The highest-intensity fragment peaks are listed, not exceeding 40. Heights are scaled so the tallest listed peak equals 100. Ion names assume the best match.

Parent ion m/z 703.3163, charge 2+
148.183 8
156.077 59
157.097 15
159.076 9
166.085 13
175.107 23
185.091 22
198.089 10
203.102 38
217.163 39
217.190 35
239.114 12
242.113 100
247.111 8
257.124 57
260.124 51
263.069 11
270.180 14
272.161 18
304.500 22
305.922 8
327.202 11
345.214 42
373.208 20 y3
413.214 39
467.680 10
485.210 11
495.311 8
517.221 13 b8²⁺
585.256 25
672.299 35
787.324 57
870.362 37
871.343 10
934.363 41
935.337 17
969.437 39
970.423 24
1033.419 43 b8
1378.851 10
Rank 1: ERIM[Oxidation]NEEDPEK
Confidence: weak
Observed mass: 1404.618 Da

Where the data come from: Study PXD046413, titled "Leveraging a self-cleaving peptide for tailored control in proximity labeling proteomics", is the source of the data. This sample is of Homo sapiens origin. Sample details: material: cells; extract: streptavidin pull-down of biotinylated proteins. The digesting enzyme was trypsin. Spectra were acquired on Q Exactive HF. Charge deconvolution was applied to those fragments whose charge was readable.